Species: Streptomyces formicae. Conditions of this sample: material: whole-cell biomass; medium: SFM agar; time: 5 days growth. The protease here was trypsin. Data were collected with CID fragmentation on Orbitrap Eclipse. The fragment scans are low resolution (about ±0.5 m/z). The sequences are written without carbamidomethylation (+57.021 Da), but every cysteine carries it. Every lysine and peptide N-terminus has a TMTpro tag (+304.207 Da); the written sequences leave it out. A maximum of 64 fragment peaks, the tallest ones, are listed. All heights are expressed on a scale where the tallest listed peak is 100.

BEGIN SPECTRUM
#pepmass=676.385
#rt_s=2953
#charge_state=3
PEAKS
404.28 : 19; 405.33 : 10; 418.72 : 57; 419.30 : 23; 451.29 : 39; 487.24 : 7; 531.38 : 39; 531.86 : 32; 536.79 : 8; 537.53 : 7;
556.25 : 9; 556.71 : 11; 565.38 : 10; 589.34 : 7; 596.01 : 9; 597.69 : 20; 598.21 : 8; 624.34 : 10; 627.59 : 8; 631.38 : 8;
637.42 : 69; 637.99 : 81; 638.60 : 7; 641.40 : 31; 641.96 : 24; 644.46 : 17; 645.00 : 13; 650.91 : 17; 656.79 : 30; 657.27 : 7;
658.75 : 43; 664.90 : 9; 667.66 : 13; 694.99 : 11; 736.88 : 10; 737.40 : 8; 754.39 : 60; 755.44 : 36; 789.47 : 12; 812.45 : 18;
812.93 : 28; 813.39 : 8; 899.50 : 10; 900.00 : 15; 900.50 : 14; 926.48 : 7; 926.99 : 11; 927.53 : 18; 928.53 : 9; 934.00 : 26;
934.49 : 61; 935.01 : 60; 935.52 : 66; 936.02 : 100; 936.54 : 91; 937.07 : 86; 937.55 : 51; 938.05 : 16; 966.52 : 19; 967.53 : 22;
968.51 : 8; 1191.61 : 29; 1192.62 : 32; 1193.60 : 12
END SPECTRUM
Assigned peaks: [(754.39, "y7"), (966.52, "y9 +PD"), (1191.61, "y11 +PQ"), (812.93, "y12++ +K"), (404.28, "b1 +V"), (934.00, "b3 +KP"), (637.42, "b6++ +QPD"), (556.71, "b11+++"), (755.44, "y7 iso1")]
Ranked matches:
1) VKPQPDAGAHGWR: 0.99
Modifications: only the fixed ones | Bond coverage: 6 of 12 | Protein: Probable M18 family aminopeptidase 2 (apeB, A0A291QBS8) | Measured neutral mass: 2026.133 Da